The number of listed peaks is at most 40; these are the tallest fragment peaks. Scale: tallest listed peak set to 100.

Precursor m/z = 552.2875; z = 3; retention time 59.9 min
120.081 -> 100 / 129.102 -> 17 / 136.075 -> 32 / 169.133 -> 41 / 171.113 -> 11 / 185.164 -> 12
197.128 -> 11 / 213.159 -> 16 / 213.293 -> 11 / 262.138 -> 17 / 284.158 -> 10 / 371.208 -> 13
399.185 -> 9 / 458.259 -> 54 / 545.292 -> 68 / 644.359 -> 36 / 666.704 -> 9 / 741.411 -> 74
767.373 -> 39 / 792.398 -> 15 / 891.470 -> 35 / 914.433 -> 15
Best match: TPYKGGYFPVSPVDK
P(correct): 0.90
Modified residues: none
Molecular formula: C79H115N17O22
Calculated monoisotopic mass: 1653.8403 Da
Precursor mass error: +0.2 ppm
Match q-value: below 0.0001
Neutral mass: 1653.841 Da
Stretches of unproven order: T1-Y7, P12-V13, D14-K15
Peak identities: 120.081 [F immonium] | 129.102 [y1-H2O] | 136.075 [Y immonium] | 169.133 [internal-PV-CO] | 171.113 [a2] | 197.128 [internal-PV] | 262.138 [y2] | 284.158 [internal-PVS] | 371.208 [y7²⁺] | 399.185 [internal-SPVD] | 458.259 [y4] | 545.292 [y5] | 644.359 [y6] | 741.411 [y7] | 767.373 [b7] | 914.433 [b8]

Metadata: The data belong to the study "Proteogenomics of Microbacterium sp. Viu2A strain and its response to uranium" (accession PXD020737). Biological source: Microbacterium sp. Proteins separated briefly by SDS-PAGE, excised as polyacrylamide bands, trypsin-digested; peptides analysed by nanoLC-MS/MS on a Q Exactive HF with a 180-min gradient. The digestion used trypsin. Spectrometer: Q Exactive HF.